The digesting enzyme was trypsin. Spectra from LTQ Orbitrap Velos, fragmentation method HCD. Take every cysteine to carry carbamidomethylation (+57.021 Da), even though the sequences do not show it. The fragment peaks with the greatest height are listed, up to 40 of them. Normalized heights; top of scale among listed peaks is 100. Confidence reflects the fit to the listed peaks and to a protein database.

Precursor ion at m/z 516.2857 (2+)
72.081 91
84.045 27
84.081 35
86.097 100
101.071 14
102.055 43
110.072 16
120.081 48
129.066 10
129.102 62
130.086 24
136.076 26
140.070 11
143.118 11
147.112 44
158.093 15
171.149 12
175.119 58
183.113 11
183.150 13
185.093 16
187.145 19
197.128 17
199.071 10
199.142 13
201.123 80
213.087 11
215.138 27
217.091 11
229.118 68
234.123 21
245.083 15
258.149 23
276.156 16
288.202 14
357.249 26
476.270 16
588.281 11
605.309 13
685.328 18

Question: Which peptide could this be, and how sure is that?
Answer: VEVVESIEK, 99%

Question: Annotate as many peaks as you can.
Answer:
  72.081 imm. V
  84.045 imm. E-H2O
  84.081 imm. K-NH3
  86.097 imm. L/I
  102.055 imm. E
  129.102 y1-H2O
  130.086 y1-NH3
  147.112 y1
  171.149 VV-CO internal
  199.142 VV internal
  201.123 a2
  229.118 b2
  276.156 y2
  476.270 y4
  588.281 y5-NH3
  605.309 y5

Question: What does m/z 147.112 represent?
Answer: It is y1 at m/z 147.112: the last residue (K), charge 1+.

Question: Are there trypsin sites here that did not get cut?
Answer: No, none.

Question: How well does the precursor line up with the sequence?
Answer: Theory gives m/z 516.2846; the error is then +2.1 ppm.